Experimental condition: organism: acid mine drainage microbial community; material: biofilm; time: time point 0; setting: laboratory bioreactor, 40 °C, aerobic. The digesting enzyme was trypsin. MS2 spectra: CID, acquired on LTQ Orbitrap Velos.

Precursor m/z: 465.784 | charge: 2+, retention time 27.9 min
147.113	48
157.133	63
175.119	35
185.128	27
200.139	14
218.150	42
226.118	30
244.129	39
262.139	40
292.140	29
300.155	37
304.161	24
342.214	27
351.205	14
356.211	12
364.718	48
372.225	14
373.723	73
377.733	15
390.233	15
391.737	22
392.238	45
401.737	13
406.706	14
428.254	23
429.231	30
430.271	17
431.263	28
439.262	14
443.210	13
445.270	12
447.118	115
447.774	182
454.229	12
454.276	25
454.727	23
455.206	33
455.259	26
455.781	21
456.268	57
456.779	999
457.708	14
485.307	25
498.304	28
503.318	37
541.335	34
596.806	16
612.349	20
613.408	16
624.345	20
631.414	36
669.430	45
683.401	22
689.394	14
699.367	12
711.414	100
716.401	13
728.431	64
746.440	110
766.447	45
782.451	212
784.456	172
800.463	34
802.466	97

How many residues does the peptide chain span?
8 amino acid residues.

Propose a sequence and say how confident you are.
AIDKIKDK 99%

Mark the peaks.
147.11: y1
157.13: a2
185.13: b2
244.13: y2-H2O
262.14: y2
300.16: b3
364.72: y6-H2O++
372.23: y3-H2O
373.72: y6++
390.23: y3
428.25: b4
430.27: y7++
456.78: precursor-H2O++
485.31: y4-H2O
503.32: y4
541.34: b5
613.41: y5-H2O
631.41: y5
669.43: b6
728.43: y6-H2O
746.44: y6
766.45: b7-H2O
784.46: b7